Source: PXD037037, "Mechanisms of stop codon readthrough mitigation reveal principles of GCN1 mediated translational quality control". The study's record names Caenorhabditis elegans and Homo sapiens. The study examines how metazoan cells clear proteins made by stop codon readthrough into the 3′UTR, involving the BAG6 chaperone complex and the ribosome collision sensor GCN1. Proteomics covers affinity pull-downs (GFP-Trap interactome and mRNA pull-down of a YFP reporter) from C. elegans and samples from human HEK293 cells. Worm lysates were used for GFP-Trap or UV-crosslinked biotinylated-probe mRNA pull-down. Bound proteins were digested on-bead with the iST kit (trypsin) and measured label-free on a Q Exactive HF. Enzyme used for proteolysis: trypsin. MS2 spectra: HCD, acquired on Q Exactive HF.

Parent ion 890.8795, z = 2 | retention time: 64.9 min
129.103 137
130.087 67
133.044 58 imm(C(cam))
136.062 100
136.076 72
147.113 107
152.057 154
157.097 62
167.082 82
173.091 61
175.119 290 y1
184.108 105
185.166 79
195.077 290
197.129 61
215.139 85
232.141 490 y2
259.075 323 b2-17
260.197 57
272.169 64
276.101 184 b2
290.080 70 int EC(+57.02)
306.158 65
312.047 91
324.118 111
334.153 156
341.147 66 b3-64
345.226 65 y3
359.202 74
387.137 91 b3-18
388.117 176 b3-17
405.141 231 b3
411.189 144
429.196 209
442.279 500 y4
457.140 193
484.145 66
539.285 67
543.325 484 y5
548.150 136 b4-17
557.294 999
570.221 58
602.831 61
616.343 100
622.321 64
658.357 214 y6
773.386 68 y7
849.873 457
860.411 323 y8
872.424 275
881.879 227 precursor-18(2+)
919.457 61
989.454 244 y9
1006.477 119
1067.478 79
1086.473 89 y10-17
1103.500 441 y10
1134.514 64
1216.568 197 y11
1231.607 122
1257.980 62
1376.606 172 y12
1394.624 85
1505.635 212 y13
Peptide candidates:
  QM(+15.99)EC(+57.02)LNESDDTPLGR [0.99]
PTMs: oxidation on M2 and carbamidomethylation on C4
Monoisotopic mass: 1779.7404 Da
Mass error: +2.3 ppm
Cleavages seen: 13 of 14
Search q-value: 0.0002
From protein: Thioredoxin-like protein (txl-1, G5EES9)
Location: 129-143
Observed mass: 1779.744 Da
Order not fixed by the main ion series: Q1-M2